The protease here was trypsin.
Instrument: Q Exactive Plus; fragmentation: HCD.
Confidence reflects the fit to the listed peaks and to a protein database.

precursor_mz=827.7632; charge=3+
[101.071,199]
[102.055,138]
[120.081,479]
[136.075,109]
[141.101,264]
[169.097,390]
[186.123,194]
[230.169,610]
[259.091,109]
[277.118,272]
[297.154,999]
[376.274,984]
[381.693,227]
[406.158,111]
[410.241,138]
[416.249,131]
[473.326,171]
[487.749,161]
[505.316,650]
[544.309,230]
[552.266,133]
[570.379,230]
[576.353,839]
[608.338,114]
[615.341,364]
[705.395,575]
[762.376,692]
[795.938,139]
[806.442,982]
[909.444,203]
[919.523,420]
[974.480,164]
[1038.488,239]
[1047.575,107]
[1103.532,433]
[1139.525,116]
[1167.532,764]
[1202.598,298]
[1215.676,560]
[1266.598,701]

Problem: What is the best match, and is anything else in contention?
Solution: [+229.1629]-WQAM[+15.9949]FEEVPAQLTEAEK[+229.1629]
Est. probability: 99%

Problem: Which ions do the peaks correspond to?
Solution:
| m/z | ion |
|---|---|
| 101.071 | imm Q |
| 102.055 | imm E |
| 120.081 | imm F |
| 141.101 | int. PA-CO |
| 169.097 | int. PA |
| 230.169 | intact tag |
| 259.091 | int. EE |
| 277.118 | int. FE |
| 297.154 | int. PAQ |
| 376.274 | y1 |
| 406.158 | int. FEE |
| 410.241 | int. PAQL |
| 416.249 | b1 |
| 505.316 | y2 |
| 544.309 | b2 |
| 576.353 | y3 |
| 608.338 | y9^2 |
| 615.341 | b3 |
| 705.395 | y4 |
| 762.376 | b4 |
| 806.442 | y5 |
| 909.444 | b5 |
| 919.523 | y6 |
| 1038.488 | b6 |
| 1047.575 | y7 |
| 1103.532 | b7-CH4SO |
| 1167.532 | b7 |
| 1202.598 | b8-CH4SO |
| 1215.676 | y9 |
| 1266.598 | b8 |